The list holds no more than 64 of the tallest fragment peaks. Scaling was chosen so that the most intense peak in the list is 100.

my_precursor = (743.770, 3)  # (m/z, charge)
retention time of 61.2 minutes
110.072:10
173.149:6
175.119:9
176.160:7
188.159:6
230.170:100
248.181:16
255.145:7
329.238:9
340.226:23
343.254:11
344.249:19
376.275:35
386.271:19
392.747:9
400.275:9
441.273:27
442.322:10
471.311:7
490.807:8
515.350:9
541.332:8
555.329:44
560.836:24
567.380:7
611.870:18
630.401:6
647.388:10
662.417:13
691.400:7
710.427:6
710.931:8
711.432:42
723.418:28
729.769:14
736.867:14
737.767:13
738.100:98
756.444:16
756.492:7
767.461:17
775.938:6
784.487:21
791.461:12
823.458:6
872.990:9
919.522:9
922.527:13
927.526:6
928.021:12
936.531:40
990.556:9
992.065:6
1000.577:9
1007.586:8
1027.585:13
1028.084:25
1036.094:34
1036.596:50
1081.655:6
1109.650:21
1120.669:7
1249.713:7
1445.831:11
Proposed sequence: [TMT6plex]-RVVAEPVELAQEFRK[TMT6plex], confident
Mods: a TMT 6/10/11-plex tag on the N-terminus and a TMT 6/10/11-plex tag on K15
Theoretical neutral mass: 2228.3047 Da
Intensity explained: 61%
Backbone bonds with an ion: 11 of 14
Observed mass: 2228.288 Da
Stretches of unproven order: A4-E5, Q11-E12, F13-R14
Peaks accounted for: 376.275 = y1 | 340.226 = y3++ | 1007.586 = y6 | 1120.669 = y7 | 560.836 = y7++ | 1249.713 = y8 | 1445.831 = y10 | 723.418 = y10++ | 823.458 = y12++ | 872.990 = y13++ | 922.527 = y14++ | 386.271 = b1 | 784.487 = b5 | 392.747 = b5++ | 441.273 = b6++ | 490.807 = b7++ | 1109.650 = b8 | 555.329 = b8++ | 611.870 = b9++ | 647.388 = b10++ | 775.938 = b12++ | 927.526 = b14++ | 515.350 = y2-NH3 | 662.417 = y3-NH3 | 791.461 = y4-NH3 | 919.522 = y5-NH3 | 990.556 = y6-NH3 | 567.380 = b3-NH3 | 767.461 = b5-NH3 | 756.492 = a5 | 1081.655 = a8 | 737.767 = p-H2O+++ | 738.100 = p-NH3+++ | 230.170 = cleaved tag | 928.021 = b14++ 13C

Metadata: The sample was sourced from Equus caballus. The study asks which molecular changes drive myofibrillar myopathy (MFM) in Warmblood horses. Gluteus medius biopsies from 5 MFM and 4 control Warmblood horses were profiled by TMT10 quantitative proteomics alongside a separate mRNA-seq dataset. Sample conditions: strain: Warmblood; material: gluteus medius muscle; mixed groups: myofibrillar myopathy and control horses in one TMT10 set; extract: RIPA buffer protein extract, tryptic peptides. Enzyme used for proteolysis: trypsin. Data were collected on Q Exactive HF.